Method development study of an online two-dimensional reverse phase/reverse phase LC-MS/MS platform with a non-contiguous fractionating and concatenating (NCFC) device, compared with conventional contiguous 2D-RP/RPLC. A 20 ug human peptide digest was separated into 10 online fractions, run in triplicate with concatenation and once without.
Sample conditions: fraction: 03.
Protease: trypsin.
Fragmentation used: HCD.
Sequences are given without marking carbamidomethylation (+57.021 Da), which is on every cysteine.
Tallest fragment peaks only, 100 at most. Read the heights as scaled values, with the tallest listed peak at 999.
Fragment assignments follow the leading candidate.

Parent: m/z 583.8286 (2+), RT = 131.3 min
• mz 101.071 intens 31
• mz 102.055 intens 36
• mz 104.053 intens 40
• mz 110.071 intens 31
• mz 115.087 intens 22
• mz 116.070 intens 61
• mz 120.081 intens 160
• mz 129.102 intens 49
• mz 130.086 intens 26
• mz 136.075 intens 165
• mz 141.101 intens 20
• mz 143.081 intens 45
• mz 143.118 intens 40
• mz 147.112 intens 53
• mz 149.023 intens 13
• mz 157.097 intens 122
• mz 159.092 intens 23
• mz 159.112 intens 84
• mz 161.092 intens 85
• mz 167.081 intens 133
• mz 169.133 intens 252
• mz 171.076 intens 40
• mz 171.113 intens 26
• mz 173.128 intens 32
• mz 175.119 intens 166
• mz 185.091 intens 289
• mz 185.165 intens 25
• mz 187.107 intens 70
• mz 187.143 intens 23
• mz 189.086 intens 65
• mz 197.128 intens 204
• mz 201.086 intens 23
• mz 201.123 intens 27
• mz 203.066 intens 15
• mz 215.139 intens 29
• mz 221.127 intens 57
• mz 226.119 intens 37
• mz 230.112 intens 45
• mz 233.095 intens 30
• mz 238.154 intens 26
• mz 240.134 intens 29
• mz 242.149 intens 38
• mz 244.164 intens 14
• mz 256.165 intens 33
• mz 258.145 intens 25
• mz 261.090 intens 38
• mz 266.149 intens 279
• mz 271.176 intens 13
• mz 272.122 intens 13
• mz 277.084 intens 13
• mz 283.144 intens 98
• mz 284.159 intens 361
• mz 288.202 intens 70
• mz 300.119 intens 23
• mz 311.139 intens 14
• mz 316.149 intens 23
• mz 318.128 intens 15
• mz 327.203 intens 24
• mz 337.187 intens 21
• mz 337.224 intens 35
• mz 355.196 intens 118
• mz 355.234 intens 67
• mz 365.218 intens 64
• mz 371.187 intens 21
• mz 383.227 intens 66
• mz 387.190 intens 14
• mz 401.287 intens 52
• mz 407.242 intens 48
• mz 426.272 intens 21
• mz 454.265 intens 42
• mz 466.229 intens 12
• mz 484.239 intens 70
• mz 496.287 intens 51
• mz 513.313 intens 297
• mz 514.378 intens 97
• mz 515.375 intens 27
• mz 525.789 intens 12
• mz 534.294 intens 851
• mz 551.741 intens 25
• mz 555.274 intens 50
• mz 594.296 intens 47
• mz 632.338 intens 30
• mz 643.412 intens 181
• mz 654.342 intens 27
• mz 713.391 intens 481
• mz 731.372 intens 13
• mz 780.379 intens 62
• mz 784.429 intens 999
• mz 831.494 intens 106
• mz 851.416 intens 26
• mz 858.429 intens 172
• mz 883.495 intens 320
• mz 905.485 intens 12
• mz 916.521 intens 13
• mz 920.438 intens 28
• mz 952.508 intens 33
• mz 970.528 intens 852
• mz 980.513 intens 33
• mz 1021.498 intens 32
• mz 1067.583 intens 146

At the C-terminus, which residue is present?
Arginine, written R.

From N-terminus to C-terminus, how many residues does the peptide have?
The peptide is 11 residues long.

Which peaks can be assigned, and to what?
* 175.119 = y1 +R
* 288.202 = y2 +L
* 513.313 = y4 +PQ
* 713.391 = y6 +EA
* 784.429 = y7 +A
* 883.495 = y8 +V
* 970.528 = y9 +S
* 1067.583 = y10 +P
* 534.294 = y10^2+
* 197.128 = b2 +VP
* 284.159 = b3 +S
* 383.227 = b4 +V
* 454.265 = b5 +A
* 654.342 = b7 +EA
* 271.176 = y2-NH3
* 496.287 = y4-NH3
* 266.149 = b3-H2O
* 365.218 = b4-H2O
* 169.133 = a2
* 256.165 = a3
* 355.234 = a4
* 426.272 = a5
* 143.118 = int VA-CO
* 157.097 = int PS-CO
* 159.112 = int SV-CO
* 167.081 = int PS-H2O
* 171.113 = int VA
* 185.091 = int PS
* 187.107 = int SV
* 201.086 = int AE
* 226.119 = int PQ
* 240.134 = int SVA-H2O
* 242.149 = int QL
* 258.145 = int SVA
* 272.122 = int AEA
* 355.196 = int PSVA
* 484.239 = int PSVAE
* 555.274 = int PSVAEA
* 101.071 = imm. Q
* 102.055 = imm. E

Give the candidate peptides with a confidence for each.
VPSVAEAPQLR (99%)